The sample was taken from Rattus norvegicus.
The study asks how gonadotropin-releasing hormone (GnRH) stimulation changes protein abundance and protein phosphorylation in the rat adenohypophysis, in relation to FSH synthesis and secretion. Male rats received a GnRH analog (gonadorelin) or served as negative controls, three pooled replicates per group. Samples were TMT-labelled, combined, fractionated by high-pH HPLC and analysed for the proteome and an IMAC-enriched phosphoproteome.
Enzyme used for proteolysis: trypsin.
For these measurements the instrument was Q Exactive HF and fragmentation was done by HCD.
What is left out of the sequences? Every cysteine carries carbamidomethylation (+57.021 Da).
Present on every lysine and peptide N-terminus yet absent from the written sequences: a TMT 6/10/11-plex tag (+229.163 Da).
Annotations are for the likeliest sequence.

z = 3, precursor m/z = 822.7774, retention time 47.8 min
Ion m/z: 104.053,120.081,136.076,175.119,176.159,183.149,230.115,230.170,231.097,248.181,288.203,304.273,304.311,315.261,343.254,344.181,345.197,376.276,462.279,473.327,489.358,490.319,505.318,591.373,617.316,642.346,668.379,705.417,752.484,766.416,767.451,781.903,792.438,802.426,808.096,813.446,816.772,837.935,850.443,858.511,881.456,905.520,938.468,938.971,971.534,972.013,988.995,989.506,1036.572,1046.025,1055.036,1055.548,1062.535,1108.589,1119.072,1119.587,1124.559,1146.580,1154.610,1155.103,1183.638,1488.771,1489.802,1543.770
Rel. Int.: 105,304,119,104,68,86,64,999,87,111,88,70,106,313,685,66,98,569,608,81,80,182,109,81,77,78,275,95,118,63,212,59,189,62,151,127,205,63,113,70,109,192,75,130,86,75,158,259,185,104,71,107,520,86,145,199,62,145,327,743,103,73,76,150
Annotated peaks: immonium M (104.053); immonium F (120.081); immonium Y (136.076); whole tag (230.170); a1 (315.261); b1 (343.254); y1 (376.276); y5²⁺ (462.279); b2 (490.319); y2 (505.318); b3 (591.373); y9²⁺ (642.346); y3 (668.379); b4 (705.417); y4 (767.451); b5 (792.438); precursor-H2O³⁺ (816.772); y12²⁺ (837.935); b13²⁺ (850.443); y13²⁺ (881.456); b6 (905.520); y14²⁺ (938.468); y14²⁺ 13C (938.971); y15²⁺ (988.995); b7 (1036.572); b16²⁺ (1046.025); y16²⁺ (1062.535); y7-NH3 (1108.589); b8 (1183.638); b12 (1543.770)
Peptide: IFTNSLMFGTSDRVYEK
Probability correct: 0.99
Modified residues: only the fixed ones | Calculated monoisotopic mass: 2465.3030 Da | Precursor error: +3.0 ppm | Explained intensity: 63% | Cleavages seen: 13 of 16 | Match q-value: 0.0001